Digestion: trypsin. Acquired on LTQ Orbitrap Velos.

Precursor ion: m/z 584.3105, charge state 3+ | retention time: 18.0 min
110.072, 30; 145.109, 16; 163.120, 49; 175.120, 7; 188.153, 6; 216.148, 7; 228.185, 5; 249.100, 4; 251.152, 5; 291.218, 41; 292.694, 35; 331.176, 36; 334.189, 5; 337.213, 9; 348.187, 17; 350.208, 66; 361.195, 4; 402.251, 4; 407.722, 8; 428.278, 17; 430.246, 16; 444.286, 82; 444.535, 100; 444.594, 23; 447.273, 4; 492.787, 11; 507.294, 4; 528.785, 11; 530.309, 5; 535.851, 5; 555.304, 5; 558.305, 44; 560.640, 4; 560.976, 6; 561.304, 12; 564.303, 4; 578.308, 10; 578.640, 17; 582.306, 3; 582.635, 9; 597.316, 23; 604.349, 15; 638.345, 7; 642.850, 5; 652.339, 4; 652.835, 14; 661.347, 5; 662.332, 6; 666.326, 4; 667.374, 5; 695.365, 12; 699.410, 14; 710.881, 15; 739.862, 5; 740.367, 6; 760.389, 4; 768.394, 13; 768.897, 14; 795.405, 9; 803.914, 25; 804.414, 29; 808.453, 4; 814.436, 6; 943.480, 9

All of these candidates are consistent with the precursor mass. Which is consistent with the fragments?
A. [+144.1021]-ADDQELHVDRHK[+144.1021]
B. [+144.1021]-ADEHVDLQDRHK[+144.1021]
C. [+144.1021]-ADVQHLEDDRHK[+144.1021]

C fits best.

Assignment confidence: 0.99
Annotation: 110.072 -> Imm-H, 145.109 -> whole tag, 188.153 -> a1, 216.148 -> b1, 251.152 -> internal-HL, 291.218 -> y1, 292.694 -> y3^2, 331.176 -> b2, 348.187 -> b5^2, 350.208 -> y4^2, 402.251 -> a3, 407.722 -> y5^2, 428.278 -> y2, 430.246 -> b3, 528.785 -> y7^2, 530.309 -> a4, 558.305 -> b4, 578.308 -> parent-18^3, 578.640 -> parent-17^3, 597.316 -> y8^2, 652.339 -> y9-18^2, 652.835 -> y9-17^2, 661.347 -> y9^2, 662.332 -> b10^2, 667.374 -> a5, 695.365 -> b5, 699.410 -> y4, 710.881 -> y10^2, 768.394 -> y11^2, 768.897 -> y11^2+i, 808.453 -> b6, 814.436 -> y5, 943.480 -> y6